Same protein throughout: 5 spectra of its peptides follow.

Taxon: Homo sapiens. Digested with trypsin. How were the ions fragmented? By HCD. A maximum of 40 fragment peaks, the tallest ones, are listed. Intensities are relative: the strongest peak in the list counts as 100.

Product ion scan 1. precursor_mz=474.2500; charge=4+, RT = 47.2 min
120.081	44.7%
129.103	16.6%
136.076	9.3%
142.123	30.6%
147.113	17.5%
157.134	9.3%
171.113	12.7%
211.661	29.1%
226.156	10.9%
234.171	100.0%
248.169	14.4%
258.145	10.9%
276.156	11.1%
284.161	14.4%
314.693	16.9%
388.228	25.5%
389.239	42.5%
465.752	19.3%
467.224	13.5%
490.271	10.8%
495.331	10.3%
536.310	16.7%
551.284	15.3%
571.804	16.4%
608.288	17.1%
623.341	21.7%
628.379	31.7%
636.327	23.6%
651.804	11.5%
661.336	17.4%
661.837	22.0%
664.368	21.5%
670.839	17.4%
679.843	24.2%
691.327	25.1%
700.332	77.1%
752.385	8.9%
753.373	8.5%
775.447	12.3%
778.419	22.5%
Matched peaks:
147.11,y(1) +K
276.16,y(2) +E
389.24,y(3) +L
536.31,y(4) +F
623.34,y(5) +S
752.39,y(6) +E
608.29,y(9)++ +HYY
651.80,y(10)++ +S
700.33,y(11)++ +P
467.22,y(11)+++
226.16,b(2) +PK
495.33,b(5) +GVL
248.17,b(5)++
490.27,b(9)++
571.80,b(10)++ +Y
636.33,b(11)++ +E
679.84,b(12)++ +S
753.37,b(13)++ +F
129.10,y(1)-H2O
258.15,y(2)-H2O
691.33,y(11)-H2O++
670.84,b(12)-H2O++
120.08,immonium F
136.08,immonium Y
Leading candidate: PKGVLPSHYYESFLEK 0.99

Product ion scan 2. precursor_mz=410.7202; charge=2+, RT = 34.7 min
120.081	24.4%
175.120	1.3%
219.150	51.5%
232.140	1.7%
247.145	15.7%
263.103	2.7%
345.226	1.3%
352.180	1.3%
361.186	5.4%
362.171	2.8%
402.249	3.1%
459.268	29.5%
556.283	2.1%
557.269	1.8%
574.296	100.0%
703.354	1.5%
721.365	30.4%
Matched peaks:
175.12,y(1) +R
232.14,y(2) +G
345.23,y(3) +L
402.25,y(4) +G
459.27,y(5) +G
574.30,y(6) +N[+0.9840]
721.37,y(7) +F
361.19,y(7)++
247.15,b(2) +VF
362.17,b(3) +N[+0.9840]
557.27,y(6)-NH3
219.15,a(2)
263.10,internal-FN[+0.9840]
120.08,immonium F
Leading candidate: VFN[+0.9840]GGLGR 0.99

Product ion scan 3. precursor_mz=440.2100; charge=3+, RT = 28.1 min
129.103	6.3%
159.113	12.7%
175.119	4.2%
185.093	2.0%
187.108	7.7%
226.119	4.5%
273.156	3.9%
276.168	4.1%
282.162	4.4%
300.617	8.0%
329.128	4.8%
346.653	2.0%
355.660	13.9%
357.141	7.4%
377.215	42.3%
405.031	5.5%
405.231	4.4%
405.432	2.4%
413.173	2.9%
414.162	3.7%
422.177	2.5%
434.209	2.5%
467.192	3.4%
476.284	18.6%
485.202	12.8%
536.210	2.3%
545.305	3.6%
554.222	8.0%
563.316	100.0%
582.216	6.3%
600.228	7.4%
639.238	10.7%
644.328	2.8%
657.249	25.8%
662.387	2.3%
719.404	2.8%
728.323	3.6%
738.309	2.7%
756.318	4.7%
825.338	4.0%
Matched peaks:
175.12,y(1) +R
276.17,y(2) +T
377.22,y(3) +T
476.28,y(4) +V
563.32,y(5) +S
282.16,y(5)++
662.39,y(6) +V
719.40,y(7) +G
185.09,b(2) +PS
357.14,b(4) +GD
414.16,b(5) +G
485.20,b(6) +A
600.23,b(7) +D
657.25,b(8) +G
756.32,b(9) +V
545.31,y(5)-H2O
273.16,y(5)-H2O++
467.19,b(6)-H2O
582.22,b(7)-H2O
639.24,b(8)-H2O
738.31,b(9)-H2O
825.34,b(10)-H2O
728.32,a(9)
434.21,prec-H2O+++
159.11,internal-VS-CO
187.11,internal-VS
Leading candidate: PSGDGADGVSVTTR 0.90

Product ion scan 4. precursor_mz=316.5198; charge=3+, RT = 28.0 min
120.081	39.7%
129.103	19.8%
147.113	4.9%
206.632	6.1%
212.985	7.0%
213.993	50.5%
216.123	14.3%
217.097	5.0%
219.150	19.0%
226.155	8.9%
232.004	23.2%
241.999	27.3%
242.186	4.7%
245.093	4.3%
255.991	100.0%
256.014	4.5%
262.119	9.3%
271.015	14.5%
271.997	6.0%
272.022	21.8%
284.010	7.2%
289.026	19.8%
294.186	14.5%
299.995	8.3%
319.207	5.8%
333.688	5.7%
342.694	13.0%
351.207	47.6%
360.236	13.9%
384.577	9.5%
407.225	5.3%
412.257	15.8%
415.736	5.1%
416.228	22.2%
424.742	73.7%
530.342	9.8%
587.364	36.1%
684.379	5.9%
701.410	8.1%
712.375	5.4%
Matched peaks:
147.11,y(1) +K
360.24,y(3) +GR
530.34,y(5) +GL
587.36,y(6) +G
294.19,y(6)++
701.41,y(7) +N
351.21,y(7)++
424.74,y(8)++ +F
129.10,y(1)-H2O
684.38,y(7)-NH3
342.69,y(7)-NH3++
416.23,y(8)-NH3++
219.15,a(2)
262.12,internal-FN
120.08,immonium F
Leading candidate: VFNGGLGRK 0.99

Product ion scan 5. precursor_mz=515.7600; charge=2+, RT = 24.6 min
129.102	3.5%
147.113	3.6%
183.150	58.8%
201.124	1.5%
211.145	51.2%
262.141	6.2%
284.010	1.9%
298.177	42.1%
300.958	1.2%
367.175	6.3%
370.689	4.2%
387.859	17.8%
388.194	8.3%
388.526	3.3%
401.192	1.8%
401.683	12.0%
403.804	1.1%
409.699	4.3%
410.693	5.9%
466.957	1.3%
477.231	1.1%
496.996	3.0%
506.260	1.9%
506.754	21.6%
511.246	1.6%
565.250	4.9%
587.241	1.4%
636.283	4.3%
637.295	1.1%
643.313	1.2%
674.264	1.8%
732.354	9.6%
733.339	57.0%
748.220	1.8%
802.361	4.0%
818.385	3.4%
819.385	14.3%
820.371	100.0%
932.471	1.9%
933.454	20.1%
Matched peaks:
147.11,y(1) +K
262.14,y(2) +D
565.25,y(5) +SSQ[+0.9840]
636.28,y(6) +A
733.34,y(7) +P
367.18,y(7)++
820.37,y(8) +S
410.69,y(8)++
933.45,y(9) +L
211.15,b(2) +PL
298.18,b(3) +S
129.10,y(1)-H2O
802.36,y(8)-H2O
401.68,y(8)-H2O++
183.15,a(2)
506.75,prec-H2O++
201.12,internal-LS
Leading candidate: PLSPASSQ[+0.9840]DK 0.90

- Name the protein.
  Signal-transducing adaptor protein 2 (STAP2, Q9UGK3).

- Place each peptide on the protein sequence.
  PKGVLPSHYYESFLEK (13-28), PSGDGADGVSVTTR (179-192), PLSPASSQDK (287-296), VFNGGLGR (361-368), VFNGGLGRK (361-369).

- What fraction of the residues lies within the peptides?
  49/403 residues (12%).